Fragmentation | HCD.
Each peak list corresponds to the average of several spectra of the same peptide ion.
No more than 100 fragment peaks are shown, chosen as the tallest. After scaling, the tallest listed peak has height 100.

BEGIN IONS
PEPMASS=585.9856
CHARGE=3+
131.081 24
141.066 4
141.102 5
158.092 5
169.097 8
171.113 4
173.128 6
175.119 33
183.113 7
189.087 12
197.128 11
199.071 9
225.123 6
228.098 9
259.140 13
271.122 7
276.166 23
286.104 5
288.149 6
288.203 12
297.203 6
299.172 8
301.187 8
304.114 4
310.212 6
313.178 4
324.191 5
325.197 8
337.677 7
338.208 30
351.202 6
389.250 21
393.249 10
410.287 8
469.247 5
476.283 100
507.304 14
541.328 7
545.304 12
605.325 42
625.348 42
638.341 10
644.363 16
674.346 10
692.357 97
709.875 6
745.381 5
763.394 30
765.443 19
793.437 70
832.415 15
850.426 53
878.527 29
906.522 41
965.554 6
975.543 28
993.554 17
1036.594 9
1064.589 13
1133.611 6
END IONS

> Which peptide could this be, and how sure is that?
#1 Q(-17.03)LLMRPAISASESITR | 99%

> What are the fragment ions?
175.119 y1; 276.166 y2; 389.250 y3; 476.283 y4; 605.325 y5; 692.357 y6; 763.394 y7; 850.426 y8; 709.875 y13(2+); 225.123 b2; 338.208 b3; 469.247 b4; 625.348 b5; 313.178 b5(2+); 793.437 b7; 906.522 b8; 993.554 b9; 1064.589 b10; 158.092 y1-NH3; 259.140 y2-NH3; 674.346 y6-H2O; 337.677 y6-H2O(2+); 745.381 y7-H2O; 832.415 y8-H2O; 975.543 b9-H2O; 1133.611 b11-H2O; 197.128 a2; 310.212 a3; 765.443 a7; 878.527 a8; 965.554 a9; 1036.594 a10; 141.102 internal PA-CO; 169.097 internal PA; 286.104 internal SES-H2O; 288.149 internal MR; 304.114 internal SES; 325.197 internal RPA

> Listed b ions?
b2, b3, b4, b5, b7, b8, b9 and b10.

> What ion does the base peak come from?
What appears at m/z 476.283 is y4, namely the last 4 residues (SITR), charge 1+.

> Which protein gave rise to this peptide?
Histidinol dehydrogenase (hisD, P06988), residues 19 to 34.